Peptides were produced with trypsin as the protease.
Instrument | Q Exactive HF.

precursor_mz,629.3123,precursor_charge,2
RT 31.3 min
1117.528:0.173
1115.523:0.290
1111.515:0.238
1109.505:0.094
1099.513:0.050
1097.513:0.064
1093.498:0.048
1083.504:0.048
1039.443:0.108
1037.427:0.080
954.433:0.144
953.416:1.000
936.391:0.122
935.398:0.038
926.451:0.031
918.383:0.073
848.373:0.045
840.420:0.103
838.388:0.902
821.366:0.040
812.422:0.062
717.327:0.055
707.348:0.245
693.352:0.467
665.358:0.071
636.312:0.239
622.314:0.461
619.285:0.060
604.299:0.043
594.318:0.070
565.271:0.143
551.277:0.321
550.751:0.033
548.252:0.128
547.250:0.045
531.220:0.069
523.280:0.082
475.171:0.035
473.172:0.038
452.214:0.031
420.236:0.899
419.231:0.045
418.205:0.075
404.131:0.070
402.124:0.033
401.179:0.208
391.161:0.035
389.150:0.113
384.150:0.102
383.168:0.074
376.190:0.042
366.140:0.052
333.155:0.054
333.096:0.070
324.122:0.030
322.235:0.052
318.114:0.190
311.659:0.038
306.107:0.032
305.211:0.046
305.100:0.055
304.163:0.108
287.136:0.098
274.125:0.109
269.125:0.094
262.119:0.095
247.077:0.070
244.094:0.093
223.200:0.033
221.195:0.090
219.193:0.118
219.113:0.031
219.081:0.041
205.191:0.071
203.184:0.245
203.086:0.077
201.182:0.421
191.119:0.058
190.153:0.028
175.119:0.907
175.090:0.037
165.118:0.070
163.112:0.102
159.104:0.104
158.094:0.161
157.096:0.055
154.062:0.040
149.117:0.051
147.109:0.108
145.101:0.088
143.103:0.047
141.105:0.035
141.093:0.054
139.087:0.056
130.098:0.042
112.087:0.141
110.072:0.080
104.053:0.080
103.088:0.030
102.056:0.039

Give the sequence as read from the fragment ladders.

The neutral mass is 1256.610 Da for the 2+ precursor at m/z 629.3123.

y series read C-terminus first; origin at water plus a proton (19.018):
y1 175.119: +156.101 = R
y2 304.163: +129.044 = E
y3 418.205: +114.042 = N
y4 565.271: +147.066 = F
y5 636.312: +71.041 = A
y6 707.348: +71.036 = A
y7 838.388: +131.040 = M
Beyond the last y ion, up to the whole peptide (MH+): 419.23 = D with the terminal +304.21

Reading the b ions from the N-terminus, with a proton (1.007) as the start:
b1 420.236: +419.229 = D with the terminal +304.21
b2 551.277: +131.041 = M
b3 622.314: +71.037 = A
b4 693.352: +71.038 = A
b5 840.420: +147.068 = F
b7 1083.504: +243.084 = a gap that may be D + Q, or E + N, or G + W (this step gives no order)
Gap between the last b ion and the whole peptide (MH+, less water): 156.10 = R

With a calculated mass of 1256.613 Da, (itraq8)-DMAAFNER is the matched peptide.

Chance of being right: 99%
Assignments:
Imm-E 102.056
Imm-M 104.053
Imm-R-NH3 112.087
y1-NH3 158.094
internal MA-CO 175.090
y1 175.119
internal AF-CO 191.119
internal MA 203.086
internal AF 219.113
internal NE 244.094
internal FN 262.119
y2-NH3 287.136
y2 304.163
cleaved tag 305.211
internal AFN 333.155
internal FNE 391.161
y3-NH3 401.179
y3 418.205
b1 420.236
a2 523.280
y4-NH3 548.252
b2 551.277
y4 565.271
a3 594.318
b3-H2O 604.299
y5-NH3 619.285
b3 622.314
y5 636.312
a4 665.358
b4 693.352
y6 707.348
a5 812.422
y7-NH3 821.366
y7 838.388
b5 840.420
b7 1083.504